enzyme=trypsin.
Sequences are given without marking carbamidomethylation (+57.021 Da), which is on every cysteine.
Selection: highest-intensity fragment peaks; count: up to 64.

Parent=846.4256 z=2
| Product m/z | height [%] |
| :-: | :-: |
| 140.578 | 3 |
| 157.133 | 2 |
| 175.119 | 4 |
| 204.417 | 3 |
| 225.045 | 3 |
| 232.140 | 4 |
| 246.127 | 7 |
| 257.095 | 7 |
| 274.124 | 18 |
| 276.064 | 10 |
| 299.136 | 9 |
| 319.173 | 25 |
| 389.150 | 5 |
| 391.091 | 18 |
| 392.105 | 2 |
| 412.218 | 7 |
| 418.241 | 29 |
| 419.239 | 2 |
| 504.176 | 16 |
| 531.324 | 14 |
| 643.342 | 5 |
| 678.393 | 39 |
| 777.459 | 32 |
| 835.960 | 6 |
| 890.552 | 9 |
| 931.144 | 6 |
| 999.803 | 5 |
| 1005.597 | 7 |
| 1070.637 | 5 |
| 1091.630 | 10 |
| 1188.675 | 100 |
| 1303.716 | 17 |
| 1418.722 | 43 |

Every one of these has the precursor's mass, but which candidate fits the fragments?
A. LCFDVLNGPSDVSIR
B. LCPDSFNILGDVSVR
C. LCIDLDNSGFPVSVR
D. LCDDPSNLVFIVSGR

LCDDPSNLVFIVSGR, candidate D. Matches (b and y ions) = 3 for A, 3 for B, 3 for C and 15 for D.

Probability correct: 99%
Peak identities: 1188.675 y11, 1418.722 y13, 678.393 y6, 777.459 y7, 418.241 y4, 319.173 y3, 391.091 int. CDD, 274.124 b2, 1303.716 y12, 504.176 b4, 531.324 y5, 276.064 int. CD, 1091.630 y10, 890.552 y8, 299.136 int. PSN, 412.218 int. PSNL, 246.127 a2, 389.150 b3, 643.342 y12-H2O^2, 175.119 y1, 232.140 y2